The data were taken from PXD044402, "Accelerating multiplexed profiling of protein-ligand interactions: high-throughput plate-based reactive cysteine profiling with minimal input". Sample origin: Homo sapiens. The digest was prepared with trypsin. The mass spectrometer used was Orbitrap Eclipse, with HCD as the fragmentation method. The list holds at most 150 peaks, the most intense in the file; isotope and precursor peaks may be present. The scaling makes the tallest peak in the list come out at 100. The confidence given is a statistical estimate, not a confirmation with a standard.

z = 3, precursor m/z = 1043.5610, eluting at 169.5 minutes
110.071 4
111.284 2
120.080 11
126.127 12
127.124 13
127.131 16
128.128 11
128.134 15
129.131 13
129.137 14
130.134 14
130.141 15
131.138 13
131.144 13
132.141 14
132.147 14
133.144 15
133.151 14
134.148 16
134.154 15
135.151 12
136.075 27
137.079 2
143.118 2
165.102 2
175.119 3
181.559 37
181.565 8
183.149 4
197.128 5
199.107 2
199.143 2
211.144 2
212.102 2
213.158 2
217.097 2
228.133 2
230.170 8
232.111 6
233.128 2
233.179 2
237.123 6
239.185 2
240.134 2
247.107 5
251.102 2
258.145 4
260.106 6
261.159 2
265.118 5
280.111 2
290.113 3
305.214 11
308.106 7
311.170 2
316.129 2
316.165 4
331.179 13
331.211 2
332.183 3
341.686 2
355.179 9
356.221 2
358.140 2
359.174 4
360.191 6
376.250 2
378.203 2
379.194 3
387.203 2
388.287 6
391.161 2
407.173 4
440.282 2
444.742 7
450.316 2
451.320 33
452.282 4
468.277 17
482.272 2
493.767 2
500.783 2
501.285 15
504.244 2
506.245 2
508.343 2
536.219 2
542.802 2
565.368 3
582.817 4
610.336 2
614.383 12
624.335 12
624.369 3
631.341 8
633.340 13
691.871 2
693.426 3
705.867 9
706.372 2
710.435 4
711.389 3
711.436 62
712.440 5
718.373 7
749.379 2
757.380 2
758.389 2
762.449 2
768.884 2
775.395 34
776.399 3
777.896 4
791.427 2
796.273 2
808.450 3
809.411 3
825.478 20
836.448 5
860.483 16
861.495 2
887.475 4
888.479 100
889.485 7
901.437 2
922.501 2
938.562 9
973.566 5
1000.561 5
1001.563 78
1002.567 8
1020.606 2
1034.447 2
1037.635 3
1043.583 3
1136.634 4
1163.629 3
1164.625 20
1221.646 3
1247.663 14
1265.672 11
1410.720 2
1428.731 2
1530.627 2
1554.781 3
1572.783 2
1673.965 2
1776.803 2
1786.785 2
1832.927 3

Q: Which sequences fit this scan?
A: (+304.21)-YYSGLIYTYSGLFC(+57.02)VVINPYK(+304.21) (99%)

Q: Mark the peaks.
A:
| m/z | ion |
|---|---|
| 888.479 | b5 |
| 1001.563 | b6 |
| 711.436 | y3 |
| 775.395 | b4 |
| 451.320 | y1 |
| 136.075 | imm(Y) |
| 1164.625 | b7 |
| 825.478 | y4 |
| 468.277 | b1 |
| 127.131 | tag reporter |
| 860.483 | a5 |
| 134.148 | tag reporter |
| 134.154 | tag reporter |
| 128.134 | tag reporter |
| 130.141 | tag reporter |
| 133.144 | tag reporter |
| 132.147 | tag reporter |
| 129.137 | tag reporter |
| 132.141 | tag reporter |
| 130.134 | tag reporter |
| 1247.663 | b8-H2O |
| 133.151 | tag reporter |
| 129.131 | tag reporter |
| 131.144 | tag reporter |
| 127.124 | tag reporter |
| 131.138 | tag reporter |
| 135.151 | tag reporter |
| 126.127 | tag reporter |
| 614.383 | y2 |
| 120.080 | imm(F) |
| 305.214 | whole tag |
| 128.128 | tag reporter |
| 1265.672 | b8 |
| 938.562 | y5 |
| 631.341 | b2 |
| 1002.567 | b6 isotope |
| 308.106 | int(FC(+57.02)) |
| 889.485 | b5 isotope |
| 718.373 | b3 |
| 360.191 | int(IYT-H2O) |
| 260.106 | int(C(+57.02)V) |
| 237.123 | int(YT-CO) |
| 232.111 | int(C(+57.02)V-CO) |
| 265.118 | int(YT) |
| 712.440 | y3 isotope |
| 247.107 | int(YT-H2O) |
| 973.566 | a6 |
| 258.145 | int(SGL) |
| 407.173 | int(FC(+57.02)V) |
| 359.174 | int(C(+57.02)VV) |
| 1136.634 | a7 |
| 808.450 | y4-NH3 |
| 1037.635 | y6 |
| 1554.781 | b11-H2O |
| 693.426 | y3-H2O |
| 776.399 | b4 isotope |
| 1832.927 | b13 |
| 1572.783 | b11 |
| 440.282 | a1 |
| 199.143 | int(VV) |
| 356.221 | y3^2+ |
| 1410.720 | b9-H2O |
| 378.203 | int(IYT) |
| 757.380 | b4-H2O |
| 251.102 | int(YS) |
| 280.111 | int(FC(+57.02)-CO) |
| 1428.731 | b9 |
| 261.159 | int(LF) |
| 1020.606 | y6-NH3 |
| 212.102 | int(NP) |
| 506.245 | int(FC(+57.02)VV) |
| 758.389 | b4-H2O isotope |
| 228.133 | int(IN) |
| 213.158 | int(VI) |
| 137.079 | imm(Y) isotope |
| 240.134 | int(SGL-H2O) |

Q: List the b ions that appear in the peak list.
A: b1, b2, b3, b4, b5, b6, b7, b8, b9, b11 and b13.

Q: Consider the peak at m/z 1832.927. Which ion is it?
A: The signal at m/z 1832.927 corresponds to b13, namely the first 13 residues (YYSGLIYTYSGLF), charge 1+.